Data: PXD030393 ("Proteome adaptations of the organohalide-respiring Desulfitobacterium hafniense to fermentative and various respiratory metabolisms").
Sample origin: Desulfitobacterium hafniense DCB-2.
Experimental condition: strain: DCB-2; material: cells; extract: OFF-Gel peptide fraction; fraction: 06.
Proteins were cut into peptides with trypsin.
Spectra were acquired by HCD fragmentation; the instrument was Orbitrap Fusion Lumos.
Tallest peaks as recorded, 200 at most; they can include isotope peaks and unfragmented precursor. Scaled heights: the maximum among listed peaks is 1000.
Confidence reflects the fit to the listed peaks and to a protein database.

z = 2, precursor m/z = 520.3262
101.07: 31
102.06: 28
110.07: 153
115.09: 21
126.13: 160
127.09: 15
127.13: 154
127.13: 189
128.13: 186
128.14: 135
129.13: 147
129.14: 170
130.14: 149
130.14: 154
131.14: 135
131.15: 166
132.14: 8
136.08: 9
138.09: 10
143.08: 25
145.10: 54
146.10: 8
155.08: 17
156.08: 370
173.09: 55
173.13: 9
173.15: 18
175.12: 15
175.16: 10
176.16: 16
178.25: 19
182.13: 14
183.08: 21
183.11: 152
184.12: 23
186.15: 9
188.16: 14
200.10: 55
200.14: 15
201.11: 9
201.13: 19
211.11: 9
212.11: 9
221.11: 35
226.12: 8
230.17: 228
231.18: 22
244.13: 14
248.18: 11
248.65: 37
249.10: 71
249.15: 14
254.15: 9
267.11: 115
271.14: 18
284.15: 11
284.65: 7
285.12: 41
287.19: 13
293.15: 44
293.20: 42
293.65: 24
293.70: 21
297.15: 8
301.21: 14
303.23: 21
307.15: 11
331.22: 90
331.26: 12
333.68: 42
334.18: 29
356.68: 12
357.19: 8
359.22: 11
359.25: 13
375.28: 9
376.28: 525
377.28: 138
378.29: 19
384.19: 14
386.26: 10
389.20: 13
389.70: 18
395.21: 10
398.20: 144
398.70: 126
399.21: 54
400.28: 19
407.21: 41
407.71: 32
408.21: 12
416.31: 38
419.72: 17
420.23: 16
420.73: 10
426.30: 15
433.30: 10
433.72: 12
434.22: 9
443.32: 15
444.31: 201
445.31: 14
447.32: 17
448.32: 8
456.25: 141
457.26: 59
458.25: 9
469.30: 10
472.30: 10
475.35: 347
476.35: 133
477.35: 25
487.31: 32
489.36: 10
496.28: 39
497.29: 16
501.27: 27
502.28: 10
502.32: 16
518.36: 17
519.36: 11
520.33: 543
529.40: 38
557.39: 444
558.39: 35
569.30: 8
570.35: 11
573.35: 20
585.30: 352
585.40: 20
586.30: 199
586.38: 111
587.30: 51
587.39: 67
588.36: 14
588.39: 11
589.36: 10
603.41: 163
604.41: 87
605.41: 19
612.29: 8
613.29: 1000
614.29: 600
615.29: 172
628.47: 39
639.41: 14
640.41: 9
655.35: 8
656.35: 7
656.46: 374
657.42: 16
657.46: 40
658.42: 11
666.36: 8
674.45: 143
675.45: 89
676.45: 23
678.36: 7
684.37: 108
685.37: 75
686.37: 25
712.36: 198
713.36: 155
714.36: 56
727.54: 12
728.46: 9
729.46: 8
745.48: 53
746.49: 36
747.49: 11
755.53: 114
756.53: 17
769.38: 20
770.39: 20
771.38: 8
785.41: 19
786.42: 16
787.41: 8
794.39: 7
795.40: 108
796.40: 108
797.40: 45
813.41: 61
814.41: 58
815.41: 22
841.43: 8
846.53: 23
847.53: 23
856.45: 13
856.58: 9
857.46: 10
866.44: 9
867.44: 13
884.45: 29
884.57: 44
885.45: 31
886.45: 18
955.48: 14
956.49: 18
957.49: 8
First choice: [TMT6plex]-TILVVEH (prob. 65%); else [TMT6plex]-TLLVVEH (prob. 30%)
Neutral mass: 1038.638 Da
Ions assigned (first sequence): 557.39: b3 | 656.46: b4 | 156.08: y1 | 230.17: whole tag | 444.31: b2 | 127.13: reporter | 128.13: reporter | 129.14: reporter | 131.15: reporter | 126.13: reporter | 127.13: reporter | 130.14: reporter | 110.07: immonium H | 130.14: reporter | 129.13: reporter | 128.14: reporter | 131.14: reporter | 267.11: y2-H2O | 755.53: b5 | 331.22: b1 | 884.57: b6 | 285.12: y2 | 657.46: b4 M+1 | 628.47: a4 | 416.31: a2 | 529.40: a3 | 558.39: b3 M+1 | 102.06: immonium E | 231.18: whole tag M+1 | 303.23: a1 | 756.53: b5 M+1 | 426.30: b2-H2O | 384.19: y3 | 445.31: b2 M+1 | 727.54: a5 | 856.58: a6 | 132.14: reporter M+1